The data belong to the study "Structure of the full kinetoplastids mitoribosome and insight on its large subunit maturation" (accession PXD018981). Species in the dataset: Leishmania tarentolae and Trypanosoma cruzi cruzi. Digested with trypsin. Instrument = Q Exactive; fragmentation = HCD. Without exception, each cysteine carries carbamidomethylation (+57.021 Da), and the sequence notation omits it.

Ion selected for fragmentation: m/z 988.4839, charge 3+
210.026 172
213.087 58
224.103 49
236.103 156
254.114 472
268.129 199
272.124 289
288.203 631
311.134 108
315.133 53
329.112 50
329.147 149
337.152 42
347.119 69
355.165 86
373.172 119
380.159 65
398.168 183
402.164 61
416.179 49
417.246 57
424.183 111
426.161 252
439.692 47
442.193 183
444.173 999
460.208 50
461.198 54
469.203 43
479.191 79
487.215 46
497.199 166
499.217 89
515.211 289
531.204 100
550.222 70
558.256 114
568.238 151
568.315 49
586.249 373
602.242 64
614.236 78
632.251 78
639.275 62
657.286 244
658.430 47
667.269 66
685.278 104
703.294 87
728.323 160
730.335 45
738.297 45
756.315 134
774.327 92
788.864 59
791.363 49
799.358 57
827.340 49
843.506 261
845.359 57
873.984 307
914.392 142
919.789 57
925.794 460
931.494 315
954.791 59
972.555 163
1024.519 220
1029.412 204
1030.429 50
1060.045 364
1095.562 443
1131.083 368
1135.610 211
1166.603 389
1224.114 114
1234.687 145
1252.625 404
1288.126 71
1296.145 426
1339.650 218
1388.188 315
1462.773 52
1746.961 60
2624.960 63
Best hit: TSPSSGDAAAAADDGAREVVYEGQLKELR (very high, 99%)
PTMs: none; Theoretical neutral mass: 2962.4268 Da; Error: +1.0 ppm; Backbone bonds with an ion: 20 of 28; Species: Leishmania tarentolae; Order taken from the database: T1-S2, A12-D13, G15-R17, E18-V19, G23-Q24, L25-K26, L28-R29
Fragment matches:
| m/z | ion |
|---|---|
| 254.114 | int SPS-H2O |
| 268.129 | b3-H2O |
| 272.124 | int SPS |
| 288.203 | y2 |
| 315.133 | int EGQ |
| 329.147 | int PSSG |
| 347.119 | int SSGD |
| 355.165 | b4-H2O |
| 373.172 | b4 |
| 417.246 | y3 |
| 442.193 | b5-H2O |
| 444.173 | int PSSGD |
| 460.208 | b5 |
| 499.217 | b6-H2O |
| 515.211 | int PSSGDA |
| 568.315 | y9 2+ |
| 614.236 | b7-H2O |
| 632.251 | b7 |
| 658.430 | y5 |
| 685.278 | b8-H2O |
| 703.294 | b8 |
| 756.315 | b9-H2O |
| 774.327 | b9 |
| 827.340 | b10-H2O |
| 843.506 | y7 |
| 845.359 | b10 |
| 873.984 | y15 2+ |
| 925.794 | y27 3+ |
| 931.494 | y16 2+ |
| 972.555 | y8 |
| 1024.519 | y18 2+ |
| 1060.045 | y19 2+ |
| 1095.562 | y20 2+ |
| 1131.083 | y21 2+ |
| 1135.610 | y9 |
| 1166.603 | y22 2+ |
| 1224.114 | y23 2+ |
| 1234.687 | y10 |
| 1252.625 | y24 2+ |
| 1296.145 | y25 2+ |
| 1339.650 | y26 2+ |
| 1388.188 | y27 2+ |
| 1462.773 | y12 |
| 1746.961 | y15 |